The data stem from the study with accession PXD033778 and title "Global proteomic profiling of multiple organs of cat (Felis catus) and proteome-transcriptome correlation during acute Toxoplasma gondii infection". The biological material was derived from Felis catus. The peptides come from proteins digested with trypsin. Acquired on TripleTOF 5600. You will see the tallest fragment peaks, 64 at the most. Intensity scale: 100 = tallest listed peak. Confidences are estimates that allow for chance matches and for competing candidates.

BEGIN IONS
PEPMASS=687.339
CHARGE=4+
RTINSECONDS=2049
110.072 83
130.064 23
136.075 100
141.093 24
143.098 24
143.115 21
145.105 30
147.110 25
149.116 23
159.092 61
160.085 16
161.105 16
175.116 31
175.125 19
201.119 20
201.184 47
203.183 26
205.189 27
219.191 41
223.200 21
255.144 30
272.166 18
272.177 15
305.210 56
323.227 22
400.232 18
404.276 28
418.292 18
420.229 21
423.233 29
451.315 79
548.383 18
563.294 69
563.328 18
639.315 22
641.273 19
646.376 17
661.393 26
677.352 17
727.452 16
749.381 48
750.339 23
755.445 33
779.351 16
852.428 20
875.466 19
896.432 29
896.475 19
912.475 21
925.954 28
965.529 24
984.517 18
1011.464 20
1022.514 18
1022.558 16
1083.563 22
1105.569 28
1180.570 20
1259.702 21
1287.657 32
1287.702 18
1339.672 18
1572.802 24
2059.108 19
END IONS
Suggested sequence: (+304.21)-GTWERPGGAAPMGYDFWYQPR (good)
Mods: an iTRAQ 8-plex tag on the N-terminus
Calculated mass: 2745.3065 Da
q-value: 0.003
Protein's organism: Felis catus
Observed mass: 2745.327 Da
What each peak is:
- 175.116: y1
- 272.177: y2
- 400.232: y3
- 563.294: y4
- 749.381: y5
- 896.432: y6
- 1011.464: y7
- 1287.657: b10
- 1572.802: b13
- 925.954: b15^2
- 255.144: y2-NH3
- 136.075: imm Y
- 159.092: imm W